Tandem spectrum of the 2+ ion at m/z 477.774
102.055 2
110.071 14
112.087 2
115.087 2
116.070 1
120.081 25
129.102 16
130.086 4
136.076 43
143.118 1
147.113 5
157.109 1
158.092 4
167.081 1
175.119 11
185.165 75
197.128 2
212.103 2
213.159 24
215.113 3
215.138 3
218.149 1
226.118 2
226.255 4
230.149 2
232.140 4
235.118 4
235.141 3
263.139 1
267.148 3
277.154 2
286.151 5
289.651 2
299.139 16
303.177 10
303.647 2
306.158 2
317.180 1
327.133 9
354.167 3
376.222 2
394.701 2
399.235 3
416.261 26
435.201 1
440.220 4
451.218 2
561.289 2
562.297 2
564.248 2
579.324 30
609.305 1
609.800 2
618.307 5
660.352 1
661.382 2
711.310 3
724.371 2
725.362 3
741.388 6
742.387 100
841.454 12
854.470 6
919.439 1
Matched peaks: 112.087 [R-NH3 immonium], 136.076 [Y immonium], 157.109 [y1-H2O], 158.092 [y1-NH3], 175.119 [y1], 185.165 [a2], 213.159 [b2], 215.113 [y2-NH3], 232.140 [y2], 263.139 [internal-VY], 277.154 [internal-YL], 286.151 [y3-NH3], 299.139 [internal-YY-CO], 303.177 [y3], 327.133 [internal-YY], 376.222 [b3], 399.235 [y4-NH3], 416.261 [y4], 440.220 [internal-YYL], 562.297 [y5-NH3], 579.324 [y5], 725.362 [y6-NH3], 742.387 [y6], 841.454 [y7]
First choice: LVYYLAGR
Probability: 99%
Elemental formula: C46H71N11O11 | Calculated monoisotopic mass: 953.5335 Da | Explained intensity: 73% | Cleavages seen: 7 of 7 | Observed mass: 953.533 Da | Termini: one end was not made by the enzyme | Stretches of unproven order: none

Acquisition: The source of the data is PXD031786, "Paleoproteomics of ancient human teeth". The sample was prepared from Homo sapiens. Conditions of this sample: material: ancient tooth. Protease: trypsin. Spectrometer: Orbitrap Exploris 480.